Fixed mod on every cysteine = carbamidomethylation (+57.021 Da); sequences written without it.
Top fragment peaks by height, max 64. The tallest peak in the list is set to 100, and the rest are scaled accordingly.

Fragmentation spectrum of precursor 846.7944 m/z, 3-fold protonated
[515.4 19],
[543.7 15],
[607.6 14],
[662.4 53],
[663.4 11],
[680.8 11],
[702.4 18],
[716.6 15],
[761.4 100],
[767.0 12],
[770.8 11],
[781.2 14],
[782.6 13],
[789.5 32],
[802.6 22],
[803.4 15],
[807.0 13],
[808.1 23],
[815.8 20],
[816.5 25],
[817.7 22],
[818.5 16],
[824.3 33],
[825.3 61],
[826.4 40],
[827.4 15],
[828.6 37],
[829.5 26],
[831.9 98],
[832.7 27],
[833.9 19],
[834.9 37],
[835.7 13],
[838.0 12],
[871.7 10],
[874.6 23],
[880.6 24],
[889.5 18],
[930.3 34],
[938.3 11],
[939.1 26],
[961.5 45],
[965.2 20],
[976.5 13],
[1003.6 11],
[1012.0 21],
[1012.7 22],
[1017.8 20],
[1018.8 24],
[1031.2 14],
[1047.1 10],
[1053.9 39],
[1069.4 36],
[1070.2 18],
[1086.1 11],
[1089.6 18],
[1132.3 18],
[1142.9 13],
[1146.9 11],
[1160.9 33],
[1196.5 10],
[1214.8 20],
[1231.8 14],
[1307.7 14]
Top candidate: QFSDQLLSRGVFAQSIVFPTVAK
Certainty: confident, 99%
Alternative assignments: none found
Modifications: none
Elemental formula: C117H184N30O33
Intensity explained: 33%
Backbone bonds with an ion: 9 of 22
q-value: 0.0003
Source protein: 8-amino-7-oxononanoate synthase 1 (kbl, O31777)
Location: 335-357
Observed mass: 2537.361 Da
Order not shown by the fragments: Q1-F2, S3-D4, Q5-V11, F12-A13, P19-K23
Interpreted peaks:
| m/z | ion |
|---|---|
| 515.4 | y5 |
| 607.6 | y17+++ or b11-H2O++ |
| 662.4 | y6 |
| 663.4 | y6 13C |
| 761.4 | y7 |
| 789.5 | b14++ |
| 874.6 | y8 |
| 880.6 | b16-H2O++ |
| 889.5 | b16++ |
| 939.1 | b17++ |
| 961.5 | y9 |
| 1012.7 | b18++ |
| 1031.2 | y19++ |
| 1089.6 | y10 |
| 1132.3 | y21++ |
| 1160.9 | b21++ or y11 |
| 1231.8 | b11 |
| 1307.7 | y12 |

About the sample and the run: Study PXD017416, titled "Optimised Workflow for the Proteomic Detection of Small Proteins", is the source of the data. The sample was sourced from Bacillus subtilis subsp. subtilis str. 168. Sample conditions: strain: 168 trp+; material: cells; extract: Lys-C digest; method: LTQ Orbitrap Elite, CID. For these spectra the fragmentation method was CID. Expect fragment mass errors of up to 0.5 m/z.